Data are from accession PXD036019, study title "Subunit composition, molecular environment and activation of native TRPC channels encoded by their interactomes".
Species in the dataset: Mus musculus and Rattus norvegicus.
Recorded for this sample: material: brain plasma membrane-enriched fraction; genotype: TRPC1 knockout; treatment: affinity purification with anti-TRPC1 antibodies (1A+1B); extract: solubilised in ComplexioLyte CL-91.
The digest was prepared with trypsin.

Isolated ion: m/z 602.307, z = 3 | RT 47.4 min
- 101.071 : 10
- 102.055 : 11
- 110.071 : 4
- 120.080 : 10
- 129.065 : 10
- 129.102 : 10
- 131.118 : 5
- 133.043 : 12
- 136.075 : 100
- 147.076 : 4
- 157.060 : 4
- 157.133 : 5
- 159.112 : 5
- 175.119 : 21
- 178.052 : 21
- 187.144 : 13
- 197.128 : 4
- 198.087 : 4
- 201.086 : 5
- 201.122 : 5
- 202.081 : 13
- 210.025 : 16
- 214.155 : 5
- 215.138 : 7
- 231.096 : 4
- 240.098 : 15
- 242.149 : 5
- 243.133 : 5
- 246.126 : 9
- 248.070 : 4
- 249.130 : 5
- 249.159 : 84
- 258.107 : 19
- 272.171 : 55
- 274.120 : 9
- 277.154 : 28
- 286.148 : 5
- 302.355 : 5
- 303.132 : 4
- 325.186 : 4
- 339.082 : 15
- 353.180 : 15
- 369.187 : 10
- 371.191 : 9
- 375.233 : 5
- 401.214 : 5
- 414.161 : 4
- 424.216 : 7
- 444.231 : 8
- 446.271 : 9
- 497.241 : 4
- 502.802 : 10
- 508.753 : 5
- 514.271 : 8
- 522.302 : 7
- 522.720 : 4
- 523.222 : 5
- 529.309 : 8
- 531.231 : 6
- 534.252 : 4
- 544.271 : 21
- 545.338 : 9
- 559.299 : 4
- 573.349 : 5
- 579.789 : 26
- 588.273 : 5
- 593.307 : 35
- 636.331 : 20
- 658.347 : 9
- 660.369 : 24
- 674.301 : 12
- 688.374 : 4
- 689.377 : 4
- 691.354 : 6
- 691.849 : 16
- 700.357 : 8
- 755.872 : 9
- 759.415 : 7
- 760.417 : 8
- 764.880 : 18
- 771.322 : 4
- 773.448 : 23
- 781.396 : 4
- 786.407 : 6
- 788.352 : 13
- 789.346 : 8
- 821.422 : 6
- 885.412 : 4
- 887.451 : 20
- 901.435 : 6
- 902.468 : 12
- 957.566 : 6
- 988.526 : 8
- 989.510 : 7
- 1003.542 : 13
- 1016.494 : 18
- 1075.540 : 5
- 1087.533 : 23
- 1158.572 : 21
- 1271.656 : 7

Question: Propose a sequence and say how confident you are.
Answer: YLEQLAAETQEKEPR
ID confidence: very high

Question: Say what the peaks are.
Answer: y1+ = 175.119 | y2+ = 272.171 | y3+ = 401.214 | y4+ = 529.309 | y5+ = 658.347 | y6+ = 786.407 | y7+ = 887.451 | y7++ = 444.231 | y8+ = 1016.494 | y8++ = 508.753 | y9+ = 1087.533 | y9++ = 544.271 | y10+ = 1158.572 | y10++ = 579.789 | y11+ = 1271.656 | y11++ = 636.331 | y12++ = 700.357 | y13++ = 764.880 | y14++ = 821.422 | b2+ = 277.154 | b4+ = 534.252 | y12-H2O++ = 691.354 | y12-NH3++ = 691.849 | y13-H2O++ = 755.872 | b8-NH3+ = 901.435 | a2+ = 249.159 | int. AE = 201.086 | int. QL-CO = 214.155 | int. LE-CO = 215.138 | int. ET = 231.096 | int. EQ-H2O = 240.098 | int. QL = 242.149 | int. LE = 243.133 | int. EQ = 258.107 | int. LEQ-H2O = 353.180 | int. LEQ = 371.191 | imm Q = 101.071 | imm E = 102.055 | imm Y = 136.075